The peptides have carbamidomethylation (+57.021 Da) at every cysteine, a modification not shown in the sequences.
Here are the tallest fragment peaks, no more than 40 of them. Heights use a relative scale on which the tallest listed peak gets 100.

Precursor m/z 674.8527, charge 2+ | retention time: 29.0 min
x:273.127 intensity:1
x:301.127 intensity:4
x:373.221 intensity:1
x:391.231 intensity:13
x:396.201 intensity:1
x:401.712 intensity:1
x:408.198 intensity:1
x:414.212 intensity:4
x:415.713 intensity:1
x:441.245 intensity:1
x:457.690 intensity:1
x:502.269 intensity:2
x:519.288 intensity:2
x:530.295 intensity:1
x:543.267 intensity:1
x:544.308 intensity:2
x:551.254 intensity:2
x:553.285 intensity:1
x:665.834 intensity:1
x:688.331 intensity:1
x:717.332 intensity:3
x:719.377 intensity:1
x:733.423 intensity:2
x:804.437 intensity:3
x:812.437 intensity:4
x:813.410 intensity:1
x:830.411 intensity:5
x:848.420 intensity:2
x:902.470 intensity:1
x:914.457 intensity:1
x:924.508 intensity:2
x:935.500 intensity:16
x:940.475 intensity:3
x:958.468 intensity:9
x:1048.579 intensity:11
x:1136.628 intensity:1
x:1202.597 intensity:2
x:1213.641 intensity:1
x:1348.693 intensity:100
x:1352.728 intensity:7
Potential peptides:
#1 HYLMATLQPFK | 0.99
Cleavages seen: 7 of 10
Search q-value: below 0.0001
Species: Periconia digitata
Neutral mass: 1347.691 Da
Fragment assignments:
m/z 301.127: b2
m/z 373.221: y3-H2O
m/z 391.231: y3
m/z 396.201: b3-H2O
m/z 414.212: b3
m/z 415.713: b7++
m/z 502.269: y4-NH3
m/z 519.288: y4
m/z 717.332: b6
m/z 733.423: y6
m/z 830.411: b7
m/z 935.500: y8
m/z 940.475: b8-H2O
m/z 958.468: b8
m/z 1048.579: y9
m/z 1202.597: b10
m/z 1348.693: prec

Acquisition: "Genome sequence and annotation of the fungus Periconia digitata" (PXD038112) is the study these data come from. The sample was prepared from Periconia digitata. Sample conditions: strain: Y3 (CNCM I-4278); material: mycelium. Digested with trypsin. Instrument: timsTOF Pro.